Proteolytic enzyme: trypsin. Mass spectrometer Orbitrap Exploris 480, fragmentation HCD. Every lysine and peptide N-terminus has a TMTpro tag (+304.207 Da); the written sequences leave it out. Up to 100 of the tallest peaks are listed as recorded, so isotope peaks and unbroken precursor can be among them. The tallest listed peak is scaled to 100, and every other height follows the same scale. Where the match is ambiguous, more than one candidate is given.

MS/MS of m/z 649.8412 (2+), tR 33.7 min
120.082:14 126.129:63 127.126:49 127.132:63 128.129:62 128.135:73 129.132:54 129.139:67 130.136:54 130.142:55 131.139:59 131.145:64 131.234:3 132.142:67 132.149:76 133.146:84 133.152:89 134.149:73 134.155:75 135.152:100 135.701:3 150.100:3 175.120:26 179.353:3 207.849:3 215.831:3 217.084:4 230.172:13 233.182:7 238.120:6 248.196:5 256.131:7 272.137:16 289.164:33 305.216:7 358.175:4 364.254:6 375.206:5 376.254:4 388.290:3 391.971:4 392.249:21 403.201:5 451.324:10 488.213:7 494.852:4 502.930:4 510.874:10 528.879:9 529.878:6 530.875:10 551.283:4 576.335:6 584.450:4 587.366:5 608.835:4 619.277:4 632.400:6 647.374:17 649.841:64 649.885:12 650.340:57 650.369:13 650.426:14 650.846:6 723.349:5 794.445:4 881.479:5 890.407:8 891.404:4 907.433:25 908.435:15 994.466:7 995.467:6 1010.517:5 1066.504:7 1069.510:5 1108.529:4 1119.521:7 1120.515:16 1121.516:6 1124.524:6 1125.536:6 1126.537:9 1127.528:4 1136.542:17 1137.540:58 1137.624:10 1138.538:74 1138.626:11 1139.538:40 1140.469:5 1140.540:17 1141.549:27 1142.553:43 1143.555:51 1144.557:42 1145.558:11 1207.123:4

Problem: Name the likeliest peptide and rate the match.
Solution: SPSAFSENR
Probability: 99%
Next best: none

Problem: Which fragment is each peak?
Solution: 120.08 [immonium F], 126.13 [reporter], 127.13 [reporter], 127.13 [reporter], 128.13 [reporter], 128.14 [reporter], 129.13 [reporter], 129.14 [reporter], 130.14 [reporter], 130.14 [reporter], 131.14 [reporter], 131.15 [reporter], 132.14 [reporter], 132.15 [reporter], 133.15 [reporter], 133.15 [reporter], 134.15 [reporter], 134.16 [reporter], 135.15 [reporter], 175.12 [y1], 238.12 [int. PSA-H2O], 256.13 [int. PSA], 272.14 [y2-NH3], 289.16 [y2], 305.22 [whole tag], 364.25 [a1], 392.25 [b1], 403.20 [int. PSAF], 488.21 [y4-NH3], 576.34 [b3], 619.28 [int. PSAFSE], 647.37 [b4], 649.84 [parent++], 650.34 [parent++ isotope], 650.85 [parent++ 2nd isotope], 723.35 [y6], 794.45 [b5], 881.48 [b6], 890.41 [y8-NH3], 891.40 [y8-NH3 isotope], 907.43 [y8], 908.44 [y8 isotope], 1010.52 [b7]

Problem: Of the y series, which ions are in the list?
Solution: y1, y2, y6 and y8.

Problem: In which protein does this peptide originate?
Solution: Rab11 family-interacting protein 2 (Rab11fip2, G3XA57), residues 388 to 396.

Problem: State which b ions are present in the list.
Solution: b1, b3, b4, b5, b6 and b7.

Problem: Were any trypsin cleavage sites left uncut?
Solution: No site was missed.